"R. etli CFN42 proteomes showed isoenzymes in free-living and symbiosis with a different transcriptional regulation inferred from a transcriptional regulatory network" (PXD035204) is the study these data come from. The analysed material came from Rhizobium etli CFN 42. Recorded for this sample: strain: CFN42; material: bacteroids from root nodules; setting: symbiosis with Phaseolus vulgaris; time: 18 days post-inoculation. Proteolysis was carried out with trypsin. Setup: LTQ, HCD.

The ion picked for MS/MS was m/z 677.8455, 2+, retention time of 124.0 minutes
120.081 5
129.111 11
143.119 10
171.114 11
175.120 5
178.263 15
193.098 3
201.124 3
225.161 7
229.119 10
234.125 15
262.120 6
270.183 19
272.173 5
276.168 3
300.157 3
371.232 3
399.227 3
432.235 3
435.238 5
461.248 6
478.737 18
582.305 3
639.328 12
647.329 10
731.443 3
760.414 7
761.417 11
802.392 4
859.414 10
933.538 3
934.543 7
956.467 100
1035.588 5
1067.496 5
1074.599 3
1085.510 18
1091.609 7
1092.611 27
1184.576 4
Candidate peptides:
* GLVQ[+0.9840]PGYGFYPR | confident
Formula: C65H91N15O17 | Calculated mass: 1353.6717 Da | Matched intensity: 61% | Bonds covered: 10 of 11 | From protein: Sugar ABC transporter, substrate-binding protein (RHE_PB00139, Q2K264) | Position in protein: 203-214 | Protein's organism: Rhizobium etli
Ion assignments: 120.081 -> imm. F | 143.119 -> a2 | 171.114 -> b2 | 175.120 -> y1 | 201.124 -> internal VQ[+0.9840]-CO | 229.119 -> internal VQ[+0.9840] | 270.183 -> b3 | 272.173 -> y2 | 371.232 -> a4 | 399.227 -> b4 | 435.238 -> y3 | 478.737 -> y8++ | 582.305 -> y4 | 639.328 -> y5 | 802.392 -> y6 | 859.414 -> y7 | 956.467 -> y8 | 1085.510 -> y9 | 1184.576 -> y10